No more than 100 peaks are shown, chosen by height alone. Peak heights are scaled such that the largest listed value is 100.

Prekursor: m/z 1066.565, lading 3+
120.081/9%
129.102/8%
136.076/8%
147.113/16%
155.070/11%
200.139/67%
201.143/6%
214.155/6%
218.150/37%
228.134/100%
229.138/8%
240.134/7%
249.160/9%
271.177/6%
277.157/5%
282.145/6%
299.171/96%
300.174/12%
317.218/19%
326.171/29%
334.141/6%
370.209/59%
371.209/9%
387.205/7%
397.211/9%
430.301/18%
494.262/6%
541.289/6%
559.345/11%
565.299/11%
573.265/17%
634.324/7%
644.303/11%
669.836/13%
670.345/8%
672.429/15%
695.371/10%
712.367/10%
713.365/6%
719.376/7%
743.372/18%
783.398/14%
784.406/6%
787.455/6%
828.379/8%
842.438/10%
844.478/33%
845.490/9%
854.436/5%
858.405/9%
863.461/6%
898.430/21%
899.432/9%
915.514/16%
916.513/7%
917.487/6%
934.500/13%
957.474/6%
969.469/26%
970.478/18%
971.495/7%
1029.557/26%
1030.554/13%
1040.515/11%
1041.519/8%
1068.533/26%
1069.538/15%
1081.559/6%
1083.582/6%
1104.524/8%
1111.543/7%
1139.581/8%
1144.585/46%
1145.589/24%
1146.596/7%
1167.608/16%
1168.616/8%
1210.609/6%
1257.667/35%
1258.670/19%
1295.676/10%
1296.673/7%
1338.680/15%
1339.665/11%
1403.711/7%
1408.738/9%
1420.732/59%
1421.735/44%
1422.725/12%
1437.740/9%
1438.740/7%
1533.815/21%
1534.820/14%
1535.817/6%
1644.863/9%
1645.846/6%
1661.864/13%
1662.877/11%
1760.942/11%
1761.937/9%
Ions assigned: {"228.13": "b2", "299.17": "b3", "200.14": "a2", "1420.73": "y13", "370.21": "b4", "1144.59": "y11", "1421.74": "y13 iso1", "218.15": "y2", "1257.67": "y12", "844.48": "y8", "326.17": "internal PLD", "1029.56": "y10", "1145.59": "y11 iso1", "1533.82": "y14", "1258.67": "y12 iso1", "317.22": "y3", "430.30": "y4", "573.27": "internal PAAFAD", "147.11": "y1", "915.51": "y9", "672.43": "y6", "1338.68": "b14", "1534.82": "y14 iso1", "1661.86": "y15", "1030.55": "y10 iso1", "934.50": "b10", "300.17": "b3 iso1", "1662.88": "y15 iso1", "565.30": "internal PLDPAA", "559.35": "y5", "1760.94": "y16", "695.37": "b7", "249.16": "internal IY-CO", "1761.94": "y16 iso1", "1437.74": "b15", "120.08": "imm. F", "397.21": "internal APLD", "371.21": "b4 iso1", "229.14": "b2 iso1", "136.08": "imm. Y", "129.10": "y1-H2O", "240.13": "internal AAP", "1146.60": "y11 iso2", "387.21": "internal PAAF", "1438.74": "b15 iso1", "1403.71": "y13-NH3", "916.51": "y9 iso1", "271.18": "a3", "787.46": "y7", "201.14": "a2 iso1", "1535.82": "y14 iso2", "282.15": "b3-NH3", "1081.56": "b11", "334.14": "internal FAD", "494.26": "internal PLDPA", "863.46": "b9", "277.16": "internal IY"}
Suggested sequence: NIAAPLDPAAFADAVVQIYLDNAGDLELVAK (firm)
Mods: none
Formula: C145H229N35O46
Calculated mass: 3196.6656 Da
Matched intensity: 72%
Protein: W2 domain-containing protein (LOC101260819, A0A3Q7GQR0)
Location: 20-50

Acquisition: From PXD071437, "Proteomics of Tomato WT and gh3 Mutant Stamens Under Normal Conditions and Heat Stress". The sample material stems from Solanum lycopersicum. Experimental condition: strain: Micro-Tom; material: stamens from 10 mm floral buds. Enzymatic digestion was performed using trypsin. The instrument in this experiment was Q Exactive.